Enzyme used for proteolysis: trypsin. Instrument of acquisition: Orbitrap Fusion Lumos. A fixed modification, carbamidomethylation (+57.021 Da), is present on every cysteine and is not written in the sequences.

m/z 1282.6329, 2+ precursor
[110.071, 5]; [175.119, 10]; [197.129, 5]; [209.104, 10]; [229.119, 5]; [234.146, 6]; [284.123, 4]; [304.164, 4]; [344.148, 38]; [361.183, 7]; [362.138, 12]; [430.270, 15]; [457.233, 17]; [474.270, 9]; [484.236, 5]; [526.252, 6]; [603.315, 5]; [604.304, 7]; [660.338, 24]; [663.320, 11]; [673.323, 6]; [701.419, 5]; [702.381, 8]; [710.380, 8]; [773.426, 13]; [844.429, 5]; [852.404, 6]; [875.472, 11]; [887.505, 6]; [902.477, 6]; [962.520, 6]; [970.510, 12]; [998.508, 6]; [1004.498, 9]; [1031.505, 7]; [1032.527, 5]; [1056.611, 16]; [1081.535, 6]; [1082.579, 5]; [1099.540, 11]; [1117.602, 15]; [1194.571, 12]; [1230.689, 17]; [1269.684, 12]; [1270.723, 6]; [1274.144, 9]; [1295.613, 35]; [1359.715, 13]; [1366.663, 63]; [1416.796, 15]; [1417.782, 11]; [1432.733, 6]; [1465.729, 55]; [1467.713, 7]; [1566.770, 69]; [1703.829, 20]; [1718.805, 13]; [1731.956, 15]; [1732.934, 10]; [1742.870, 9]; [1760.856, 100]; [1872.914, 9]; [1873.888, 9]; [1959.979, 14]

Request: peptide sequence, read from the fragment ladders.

From precursor m/z 1282.6329 and charge 2+, the neutral mass comes to 2563.251 Da.

y series read C-terminus first; origin at water plus a proton (19.018):
y1 175.119: +156.101 = R
y2 304.164: +129.045 = E
y4 474.270: +170.106 = possibly A + V, or G + L/I
y5 603.315: +129.045 = E
y6 702.381: +99.066 = V
y7 773.426: +71.045 = A
y8 902.477: +129.051 = E
y9 1031.505: +129.028 = E
y10 1194.571: +163.066 = Y
y11 1295.613: +101.042 = T
y12 1366.663: +71.050 = A
y13 1465.729: +99.066 = V
y14 1566.770: +101.041 = T
y15 1703.829: +137.059 = H
y16 1760.856: +57.027 = G
Subtract the last y ion from the whole peptide (MH+): 803.40 = residues left unassigned

Take a proton (1.007) as the start and read the b series from the N-terminus:
b? 344.148: +343.141 = residues left unassigned
b? 457.233: +113.085 = L/I
b? 604.304: +147.071 = F
b? 998.508: +394.204 = residues left unassigned
b? 1099.540: +101.032 = T

b 604.304 plus y 1760.856 differs from the neutral mass plus two protons by 200.11 = possibly L/I + S, or T + V

Together the steps give <343.141>LF<200.11>GHTVATYEEAVE<170.106>ER, with each open stretch written as its mass. Read L as L or I.

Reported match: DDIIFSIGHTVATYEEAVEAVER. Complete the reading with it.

343.141 Da is DDI, whose residues add up to 343.138.
200.11 Da is SI, whose residues add up to 200.116.
170.106 Da is AV, whose residues add up to 170.106.
The peptide's calculated mass is 2563.244 Da.

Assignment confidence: 99%
Marked peaks:
110.07,imm H
175.12,y1
229.12,internal-DI
304.16,y2
344.15,b3
457.23,b4
474.27,y4
603.32,y5
604.30,b5
673.32,b6-H2O
702.38,y6
773.43,y7
902.48,y8
970.51,a9
998.51,b9
1031.51,y9
1081.54,b20++
1099.54,b10
1194.57,y10
1274.14,parent-NH3++
1295.61,y11
1366.66,y12
1465.73,y13
1566.77,y14
1703.83,y15
1742.87,y16-H2O
1760.86,y16